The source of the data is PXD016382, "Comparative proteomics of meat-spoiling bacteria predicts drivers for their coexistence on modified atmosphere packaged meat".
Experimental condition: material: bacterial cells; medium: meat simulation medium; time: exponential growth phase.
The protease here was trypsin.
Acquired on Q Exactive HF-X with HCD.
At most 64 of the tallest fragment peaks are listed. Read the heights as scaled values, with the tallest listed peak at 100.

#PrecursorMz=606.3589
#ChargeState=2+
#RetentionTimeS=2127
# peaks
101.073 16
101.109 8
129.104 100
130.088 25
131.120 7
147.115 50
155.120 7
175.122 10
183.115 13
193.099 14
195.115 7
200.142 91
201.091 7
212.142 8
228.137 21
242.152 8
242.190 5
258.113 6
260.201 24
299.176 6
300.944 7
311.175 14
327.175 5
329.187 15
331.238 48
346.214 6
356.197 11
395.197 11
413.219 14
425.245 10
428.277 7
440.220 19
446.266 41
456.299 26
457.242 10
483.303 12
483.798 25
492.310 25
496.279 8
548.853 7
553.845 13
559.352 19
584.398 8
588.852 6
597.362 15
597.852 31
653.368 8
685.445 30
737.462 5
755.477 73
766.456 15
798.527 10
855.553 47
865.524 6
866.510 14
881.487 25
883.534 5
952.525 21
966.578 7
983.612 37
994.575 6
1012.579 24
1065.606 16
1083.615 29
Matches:
1. KAEQPVLN(deam)ALK, probability 99%
Modified residues: deamidation on N8 | Chemical formula: C54H94N14O17 | Explained intensity: 65% | Cleavages seen: 9 of 10 | Measured neutral mass: 1210.703 Da | Stretches of unproven order: P5-V6
Marked peaks:
101.073,immonium Q
101.109,a1+
129.104,y1-H2O+
130.088,y1-NH3+
147.115,y1+
183.115,b2-NH3+
200.142,b2+
201.091,int. AE
242.190,y2-H2O+
258.113,int. EQ
260.201,y2+
311.175,b3-H2O+
329.187,b3+
331.238,y3+
425.245,int. PVLN(deam)
440.220,b4-NH3+
446.266,y4+
457.242,b4+
559.352,y5+
597.362,precursor-H2O++
597.852,precursor-NH3++
653.368,b6+
755.477,y7+
766.456,b7+
866.510,y8-NH3+
881.487,b8+
883.534,y8+
952.525,b9+
994.575,y9-H2O+
1012.579,y9+
1065.606,b10+
1083.615,y10+